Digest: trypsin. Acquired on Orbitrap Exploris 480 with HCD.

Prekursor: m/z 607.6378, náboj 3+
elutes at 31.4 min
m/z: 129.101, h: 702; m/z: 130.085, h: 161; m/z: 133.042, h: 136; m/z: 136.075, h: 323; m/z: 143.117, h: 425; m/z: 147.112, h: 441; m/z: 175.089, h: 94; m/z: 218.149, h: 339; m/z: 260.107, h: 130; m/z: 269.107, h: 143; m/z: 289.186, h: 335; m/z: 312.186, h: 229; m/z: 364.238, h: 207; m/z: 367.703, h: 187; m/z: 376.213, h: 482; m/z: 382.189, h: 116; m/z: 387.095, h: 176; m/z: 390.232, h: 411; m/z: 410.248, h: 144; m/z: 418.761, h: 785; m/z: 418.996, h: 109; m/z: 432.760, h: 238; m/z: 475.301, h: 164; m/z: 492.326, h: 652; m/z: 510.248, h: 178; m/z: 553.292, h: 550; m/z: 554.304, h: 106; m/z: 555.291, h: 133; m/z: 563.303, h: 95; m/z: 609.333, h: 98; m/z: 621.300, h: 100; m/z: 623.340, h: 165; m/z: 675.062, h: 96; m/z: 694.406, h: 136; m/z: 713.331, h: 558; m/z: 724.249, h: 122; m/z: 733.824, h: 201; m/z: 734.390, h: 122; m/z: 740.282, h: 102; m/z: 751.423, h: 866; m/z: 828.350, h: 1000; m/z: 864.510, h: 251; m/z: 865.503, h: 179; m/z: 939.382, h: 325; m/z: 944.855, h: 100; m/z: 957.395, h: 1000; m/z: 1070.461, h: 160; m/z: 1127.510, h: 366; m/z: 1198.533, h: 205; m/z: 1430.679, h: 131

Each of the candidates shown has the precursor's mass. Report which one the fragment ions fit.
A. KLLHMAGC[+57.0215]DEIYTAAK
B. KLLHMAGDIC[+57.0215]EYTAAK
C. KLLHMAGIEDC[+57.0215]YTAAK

The answer is C. b and y ions that find a matching peak: 13 for A, 13 for B and 18 for C.

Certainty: almost certain
Fragment ions: 129.101: y1-H2O+ | 130.085: y1-NH3+ | 133.042: C(cam) immonium | 136.075: Y immonium | 147.112: y1+ | 218.149: y2+ | 260.107: MAG internal | 269.107: HM internal | 289.186: y3+ | 312.186: b5++ | 367.703: b7-NH3++ | 376.213: b7++ | 382.189: LHM internal | 390.232: y4+ | 432.760: b8++ | 475.301: b4-NH3+ | 492.326: b4+ | 553.292: y5+ | 694.406: b6+ | 713.331: y6+ | 733.824: y13++ | 734.390: b7-NH3+ | 751.423: b7+ | 828.350: y7+ | 864.510: b8+ | 939.382: y8-H2O+ | 957.395: y8+ | 1127.510: y10+ | 1198.533: y11+